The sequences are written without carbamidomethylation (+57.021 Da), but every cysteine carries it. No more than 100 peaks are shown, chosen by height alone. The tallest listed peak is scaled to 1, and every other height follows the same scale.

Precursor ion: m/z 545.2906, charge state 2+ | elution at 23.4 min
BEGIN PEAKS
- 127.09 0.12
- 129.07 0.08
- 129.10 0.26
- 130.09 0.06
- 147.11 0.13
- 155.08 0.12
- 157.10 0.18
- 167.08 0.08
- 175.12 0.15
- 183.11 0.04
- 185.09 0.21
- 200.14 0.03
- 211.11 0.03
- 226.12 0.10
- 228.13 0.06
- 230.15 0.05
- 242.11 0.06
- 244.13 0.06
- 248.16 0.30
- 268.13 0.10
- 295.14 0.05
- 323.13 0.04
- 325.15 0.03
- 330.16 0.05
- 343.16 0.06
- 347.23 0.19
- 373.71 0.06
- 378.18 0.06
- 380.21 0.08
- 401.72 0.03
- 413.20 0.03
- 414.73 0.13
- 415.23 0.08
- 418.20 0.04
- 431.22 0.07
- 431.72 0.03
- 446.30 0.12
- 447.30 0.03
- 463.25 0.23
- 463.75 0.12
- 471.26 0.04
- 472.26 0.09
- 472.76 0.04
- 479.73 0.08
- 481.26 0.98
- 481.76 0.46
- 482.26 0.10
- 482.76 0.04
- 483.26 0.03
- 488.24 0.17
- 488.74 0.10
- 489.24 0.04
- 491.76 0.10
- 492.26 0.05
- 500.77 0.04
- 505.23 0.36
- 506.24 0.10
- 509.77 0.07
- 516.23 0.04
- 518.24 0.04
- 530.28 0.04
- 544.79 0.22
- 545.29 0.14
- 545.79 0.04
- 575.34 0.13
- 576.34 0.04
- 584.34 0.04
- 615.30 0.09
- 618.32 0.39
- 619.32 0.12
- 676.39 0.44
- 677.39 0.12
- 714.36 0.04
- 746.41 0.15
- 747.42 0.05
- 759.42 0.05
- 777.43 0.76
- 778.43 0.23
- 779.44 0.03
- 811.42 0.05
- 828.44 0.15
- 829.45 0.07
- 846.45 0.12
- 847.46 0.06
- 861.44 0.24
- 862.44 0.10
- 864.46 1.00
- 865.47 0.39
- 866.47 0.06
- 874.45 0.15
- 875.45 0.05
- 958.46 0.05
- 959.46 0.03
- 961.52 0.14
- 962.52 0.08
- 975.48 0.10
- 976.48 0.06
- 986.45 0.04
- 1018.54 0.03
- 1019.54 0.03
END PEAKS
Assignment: AGPSTTEVVTK - almost certain
Modifications: none
Chemical formula: C46H80N12O18
Calculated mass: 1088.5714 Da
Precursor mass error: -4.3 ppm
Bonds covered: 10 of 10
From protein: Helicase HerA-like C-terminal domain-containing protein (Fjoh_0494, A5FMP5)
Position in protein: 470-480
Stretches of unproven order: none
Identified fragments:
GP-CO internal: 127.09
b2: 129.07
y1-H2O: 129.10
y1-NH3: 130.09
y1: 147.11
GP internal: 155.08
PS-CO internal: 157.10
PS-H2O internal: 167.08
PS internal: 185.09
b3: 226.12
y2-H2O: 230.15
GPS internal: 242.11
y2: 248.16
b4-H2O: 295.14
TEV internal: 330.16
y3: 347.23
y7-H2O²⁺: 380.21
y4: 446.30
y4 iso1: 447.30
y9-H2O²⁺: 472.26
y9-H2O²⁺ iso1: 472.76
y9²⁺: 481.26
y9²⁺ iso1: 481.76
y9²⁺ iso2: 482.26
y10-H2O²⁺: 500.77
y10²⁺: 509.77
PSTTE internal: 516.23
prec²⁺: 545.29
prec²⁺ iso1: 545.79
y5: 575.34
y5 iso1: 576.34
PSTTEV internal: 615.30
y6: 676.39
y6 iso1: 677.39
y7-H2O: 759.42
y7: 777.43
y7 iso1: 778.43
y7 iso2: 779.44
y8-H2O: 846.45
y8-H2O iso1: 847.46
y8: 864.46
y8 iso1: 865.47
y8 iso2: 866.47
y9: 961.52
y9 iso1: 962.52
y10: 1018.54
y10 iso1: 1019.54
Probably mixed in: INDKLSQDR [z=2] - y1 175.12, b2 228.13, b3 343.16, y3 418.20, b4 471.26, y4 505.23, b5 584.34, y5 618.32, y6 746.41, y7 861.44, y8 975.48

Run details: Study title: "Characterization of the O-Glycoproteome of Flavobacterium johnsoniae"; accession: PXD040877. Sampled organism(s): Flavobacterium johnsoniae UW101. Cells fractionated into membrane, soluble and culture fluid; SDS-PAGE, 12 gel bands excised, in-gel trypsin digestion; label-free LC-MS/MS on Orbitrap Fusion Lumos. Conditions of this sample: strain: UW101; extract: SDS-PAGE gel bands, trypsin digest. The proteins were cleaved with trypsin. Data acquired on Orbitrap Fusion Lumos.